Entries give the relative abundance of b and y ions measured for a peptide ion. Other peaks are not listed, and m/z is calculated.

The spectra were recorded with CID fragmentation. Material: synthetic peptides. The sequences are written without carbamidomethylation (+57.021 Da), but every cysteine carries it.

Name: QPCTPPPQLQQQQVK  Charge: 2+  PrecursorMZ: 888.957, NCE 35
374.240 1 y3
487.197 2 b4
502.298 2 y4
548.809 2 y9^2+
597.336 3 y10^2+
630.357 4 y5
645.862 100 y11^2+
696.386 8 y12^2+
758.416 7 y6
776.401 5 y13^2+
824.927 3 y14^2+
871.500 24 y7
1096.611 4 y9
1193.664 12 y10
1290.716 35 y11
1391.764 1 y12
1551.795 2 y13

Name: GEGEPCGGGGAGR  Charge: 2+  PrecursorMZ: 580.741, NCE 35
187.071 9 b2
232.140 2 y2
244.093 5 b3
303.178 3 y3
346.151 1 y8^2+
360.199 1 y4
373.135 20 b4
394.677 55 y9^2+
417.220 4 y5
459.198 2 y10^2+
470.188 2 b5
474.242 5 y6
487.709 10 y11^2+
531.263 13 y7
552.230 1 y12^2+
630.219 5 b6
687.240 2 b7
691.294 4 y8
744.262 2 b8
788.347 100 y9
929.342 2 b11
974.411 4 y11
986.363 1 b12

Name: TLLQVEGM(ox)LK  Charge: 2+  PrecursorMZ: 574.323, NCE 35
215.139 40 b2
260.197 12 y2
297.152 3 y5^2+
328.223 20 b3
346.686 2 y6^2+
407.232 8 y3
410.715 5 y7^2+
456.282 22 b4
464.254 41 y4
467.257 100 y8^2+
523.799 7 y9^2+
555.350 32 b5
593.296 60 y5
684.393 19 b6
692.365 65 y6
741.414 4 b7
820.423 55 y7
888.450 10 b8
933.507 68 y8
1001.534 13 b9

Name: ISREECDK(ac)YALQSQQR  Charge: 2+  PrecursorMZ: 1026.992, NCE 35
357.224 2 b3
431.236 2 y3
486.267 1 b4
518.268 4 y4
612.272 2 b9^2+
615.310 6 b5
646.327 5 y5
647.790 2 b10^2+
759.411 8 y6
775.340 1 b6
830.448 12 y7
848.883 1 y13^2+
890.367 89 b7
926.934 5 y14^2+
939.936 2 b15^2+
970.450 2 y15^2+
993.511 11 y8
1060.473 4 b8
1163.617 100 y9
1223.536 6 b9
1278.644 5 y10
1294.573 8 b10
1407.657 10 b11
1438.674 12 y11
1535.716 7 b12
1567.717 5 y12
1622.748 3 b13
1696.760 5 y13
1750.807 1 b14
1878.865 3 b15

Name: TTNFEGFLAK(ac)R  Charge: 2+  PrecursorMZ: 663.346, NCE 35
203.103 4 b2
317.146 5 b3
345.224 29 y2
416.262 65 y3
464.214 21 b4
505.277 1 y8^2+
529.346 47 y4
562.298 39 y9^2+
576.290 11 b10^2+
593.257 31 b5
612.822 4 y10^2+
650.278 5 b6
676.414 21 y5
733.436 100 y6
797.346 13 b7
862.478 67 y7
910.430 18 b8
981.468 13 b9
1009.547 33 y8
1123.589 22 y9
1151.573 16 b10

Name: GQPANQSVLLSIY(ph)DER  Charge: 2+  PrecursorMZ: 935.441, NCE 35
304.162 4 y2
468.220 1 b5
596.279 2 b6
662.218 10 y4
683.311 2 b7
758.856 1 y12^2+
775.302 7 y5
782.379 6 b8
794.374 2 y13^2+
842.901 100 y14^2+
862.334 43 y6
895.463 10 b9
906.930 5 y15^2+
975.418 21 y7
1008.547 13 b10
1088.502 30 y8
1095.579 3 b11
1187.571 7 y9
1208.663 3 b12
1274.603 11 y10
1402.661 1 y11
1451.693 1 b13
1516.704 5 y12
1566.720 3 b14
1684.794 3 y14
1695.763 1 b15

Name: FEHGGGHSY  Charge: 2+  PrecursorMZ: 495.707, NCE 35
182.081 5 y1
269.113 21 y2
277.118 8 b2
357.651 100 y7^2+
361.654 11 b7^2+
405.170 36 b8^2+
406.172 13 y3
414.177 37 b3
422.173 5 y8^2+
463.194 2 y4
471.199 3 b4
520.215 4 y5
528.220 1 b5
577.237 24 y6
714.295 20 y7
722.300 23 b7
809.333 1 b8

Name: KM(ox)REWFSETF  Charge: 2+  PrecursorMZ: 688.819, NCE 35
267.134 17 y2
447.718 9 b6^2+
491.234 9 b7^2+
555.755 43 b8^2+
561.281 13 b4
606.279 100 b9^2+
630.277 9 y5
747.361 13 b5
816.356 4 y6
894.429 26 b6
981.461 4 b7
1101.500 4 y8
1110.504 13 b8
1248.535 13 y9

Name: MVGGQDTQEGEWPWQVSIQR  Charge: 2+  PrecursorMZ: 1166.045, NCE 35
416.262 2 y3
503.294 21 y4
588.245 2 b6
602.362 11 y5
689.292 1 b7
730.421 9 y6
817.351 3 b8
916.500 4 y7
929.940 1 y15^2+
946.393 7 b9
993.969 17 y16^2+
1003.415 1 b10
1013.553 100 y8
1022.480 2 y17^2+
1050.990 18 y18^2+
1132.458 16 b11
1199.632 40 y9
1318.537 36 b12
1328.675 4 y10
1385.696 19 y11
1415.590 2 b13
1514.739 11 y12
1601.669 5 b14
1642.797 5 y13
1729.728 6 b15
1743.845 5 y14
1828.796 18 b16
1858.872 4 y15
1915.828 2 b17

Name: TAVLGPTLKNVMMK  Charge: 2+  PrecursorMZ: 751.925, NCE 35
272.160 20 b3
278.153 6 y2
385.245 5 b4
409.194 10 y3
432.246 2 y7^2+
441.276 7 b9^2+
442.266 6 b5
482.770 7 y8^2+
498.298 6 b10^2+
508.262 8 y4
531.296 20 y9^2+
539.319 5 b6
547.832 5 b11^2+
559.807 58 y10^2+
613.352 11 b12^2+
616.349 87 y11^2+
622.305 21 y5
640.366 5 b7
665.883 66 y12^2+
678.873 15 b13^2+
701.401 8 y13^2+
863.484 8 y7
881.545 3 b9
964.532 7 y8
995.588 7 b10
1061.585 82 y9
1094.657 14 b11
1118.606 100 y10
1225.697 25 b12
1231.690 32 y11
1330.759 5 y12
1356.738 16 b13

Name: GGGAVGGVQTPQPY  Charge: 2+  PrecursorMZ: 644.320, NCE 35
243.109 3 b4
279.134 64 y2
342.177 11 b5
399.199 5 b6
407.193 11 y3
456.220 7 b7
504.245 38 y4
555.289 25 b8
605.293 57 y5
683.347 61 b9
733.352 21 y6
784.395 34 b10
832.420 15 y7
881.448 8 b11
889.441 7 y8
946.463 26 y9
1009.506 100 b12
1045.531 7 y10
1106.559 11 b13